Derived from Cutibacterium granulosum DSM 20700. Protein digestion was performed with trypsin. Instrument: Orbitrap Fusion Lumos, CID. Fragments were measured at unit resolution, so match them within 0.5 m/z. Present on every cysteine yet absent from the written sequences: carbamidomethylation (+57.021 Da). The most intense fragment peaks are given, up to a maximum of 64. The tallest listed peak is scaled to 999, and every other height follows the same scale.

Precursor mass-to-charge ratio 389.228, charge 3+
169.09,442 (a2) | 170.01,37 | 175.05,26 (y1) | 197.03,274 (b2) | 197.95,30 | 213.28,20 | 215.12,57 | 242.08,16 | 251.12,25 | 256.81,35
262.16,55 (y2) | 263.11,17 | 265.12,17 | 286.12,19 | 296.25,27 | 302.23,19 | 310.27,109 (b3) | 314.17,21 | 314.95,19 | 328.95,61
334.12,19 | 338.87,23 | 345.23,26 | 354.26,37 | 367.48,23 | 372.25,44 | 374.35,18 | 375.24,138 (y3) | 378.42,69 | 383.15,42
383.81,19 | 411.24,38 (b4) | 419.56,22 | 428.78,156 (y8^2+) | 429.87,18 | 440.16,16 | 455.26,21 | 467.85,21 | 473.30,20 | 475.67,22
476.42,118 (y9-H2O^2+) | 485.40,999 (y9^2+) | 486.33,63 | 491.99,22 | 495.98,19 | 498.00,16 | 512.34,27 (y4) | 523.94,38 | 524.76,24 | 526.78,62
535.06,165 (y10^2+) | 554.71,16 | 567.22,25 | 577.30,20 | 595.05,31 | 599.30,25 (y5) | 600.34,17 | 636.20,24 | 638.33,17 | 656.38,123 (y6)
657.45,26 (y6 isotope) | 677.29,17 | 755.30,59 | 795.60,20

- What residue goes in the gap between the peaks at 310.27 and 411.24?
  The separation is 100.97, consistent with threonine (T) at residue mass 101.05.

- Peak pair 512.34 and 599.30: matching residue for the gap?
  Difference 86.96, in line with serine (S) (residue mass 87.03).

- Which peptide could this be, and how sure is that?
  PVLTVGSHLSR, 0.99

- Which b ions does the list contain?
  b2, b3 and b4.

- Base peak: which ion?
  mz=485.40; ion=y9^2+; description=the last 9 residues (LTVGSHLSR), charge 2+

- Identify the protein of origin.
  NADH dehydrogenase subunit G (H641_05913, U1GDW7), residues 31 to 41.

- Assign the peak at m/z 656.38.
  Peak m/z 656.38 -> y6: the last 6 residues (GSHLSR), charge 1+.